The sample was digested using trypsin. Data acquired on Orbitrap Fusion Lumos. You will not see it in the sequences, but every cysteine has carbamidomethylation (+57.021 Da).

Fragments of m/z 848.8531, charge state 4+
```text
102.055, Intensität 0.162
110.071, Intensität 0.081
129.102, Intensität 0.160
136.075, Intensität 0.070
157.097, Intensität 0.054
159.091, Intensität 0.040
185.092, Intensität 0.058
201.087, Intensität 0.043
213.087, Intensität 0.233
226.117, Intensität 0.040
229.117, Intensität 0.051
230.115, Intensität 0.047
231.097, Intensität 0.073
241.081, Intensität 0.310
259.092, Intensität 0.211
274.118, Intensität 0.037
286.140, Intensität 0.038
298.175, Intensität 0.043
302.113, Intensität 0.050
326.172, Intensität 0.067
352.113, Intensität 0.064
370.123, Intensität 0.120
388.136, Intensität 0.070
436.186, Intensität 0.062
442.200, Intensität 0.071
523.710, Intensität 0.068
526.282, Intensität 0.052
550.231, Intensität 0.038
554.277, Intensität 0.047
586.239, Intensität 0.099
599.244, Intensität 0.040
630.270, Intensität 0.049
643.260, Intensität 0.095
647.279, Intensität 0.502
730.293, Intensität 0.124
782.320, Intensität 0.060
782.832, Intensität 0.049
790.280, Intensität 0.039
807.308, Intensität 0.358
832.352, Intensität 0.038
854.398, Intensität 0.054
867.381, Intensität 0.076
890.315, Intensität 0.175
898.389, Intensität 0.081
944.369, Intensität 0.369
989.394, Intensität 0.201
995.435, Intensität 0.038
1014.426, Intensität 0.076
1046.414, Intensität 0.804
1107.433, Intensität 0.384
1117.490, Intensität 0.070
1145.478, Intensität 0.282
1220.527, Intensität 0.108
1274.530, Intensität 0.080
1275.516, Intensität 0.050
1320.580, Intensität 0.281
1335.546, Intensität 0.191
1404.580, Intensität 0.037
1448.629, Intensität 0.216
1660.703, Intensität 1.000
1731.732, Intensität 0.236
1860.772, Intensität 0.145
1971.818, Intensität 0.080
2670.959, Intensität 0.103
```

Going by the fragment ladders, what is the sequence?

Precursor m/z 848.8531, charge 4+, neutral mass 3391.383 Da.

y series, reading in from the C-terminus, initial value water plus a proton (19.018):
y ion 436.186: +417.168 = a gap of unknown composition
y ion 550.231: +114.045 = N
y ion 647.279: +97.048 = P
y ion 807.308: +160.029 = C(+57.02)
y ion 944.369: +137.061 = H
y ion 1107.433: +163.064 = Y
y ion 1220.527: +113.094 = L/I
y ion 1335.546: +115.019 = D
y ion 1448.629: +113.083 = L/I
y ion 1660.703: +212.074 = perhaps D + P (order unknown)
y ion 1731.732: +71.029 = A
y ion 1860.772: +129.040 = E
Spacing between the final y ion and MH+: 1531.62 = a gap of unknown composition

Reading from the N-terminal end, the b series starts at a proton (1.007):
b2 302.113: +301.106 = perhaps D + W (order unknown)
b4 586.239: +284.126 = perhaps F + H (order unknown)
b5 643.260: +57.021 = G
b6 730.293: +87.033 = S
b7 890.315: +160.022 = C(+57.02)
b8 989.394: +99.079 = V
b9 1046.414: +57.020 = G
b10 1145.478: +99.064 = V
b11 1274.530: +129.052 = E

b 1274.530 plus y 1860.772 differs from the neutral mass plus two protons by 258.10 = perhaps E + E

From these steps alone: <301.106><284.126>GSCVGVE<258.10>EA<212.074>LDLYHCPN<417.168>. L stands for leucine or isoleucine, which have the same mass.

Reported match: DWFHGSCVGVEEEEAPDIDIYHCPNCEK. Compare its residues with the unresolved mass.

- DW: calculated 301.106, observed 301.106
- FH: calculated 284.127, observed 284.126
- EE: calculated 258.085, observed 258.10
- PD: calculated 212.080, observed 212.074
- C(cam)EK: calculated 417.168, observed 417.168
The peptide's calculated mass is 3391.386 Da.

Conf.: 99%
Peak identities: y3 (436.186), y4 (550.231), y5 (647.279), y6 (807.308), y7 (944.369), y8 (1107.433), y9 (1220.527), y10 (1335.546), y11 (1448.629), y12(2+) (782.320), y13 (1660.703), y14 (1731.732), y15 (1860.772), b2 (302.113), b4 (586.239), b5 (643.260), b6 (730.293), b7 (890.315), b8 (989.394), b9 (1046.414), b9(2+) (523.710), b10 (1145.478), b11 (1274.530), y1-H2O (129.102), y6-NH3 (790.280), y16-H2O (1971.818), a2 (274.118), a10 (1117.490), VG internal (157.097), PD-CO internal (185.092), EA internal (201.087), PD internal (213.087), VE internal (229.117), EE-CO internal (231.097), EE-H2O internal (241.081), EE internal (259.092), GVE internal (286.140), PDI internal (326.172), EEE-H2O internal (370.123), EEE internal (388.136), PDIDI internal (554.277), Imm-E (102.055), Imm-H (110.071), Imm-Y (136.075), Imm-W (159.091)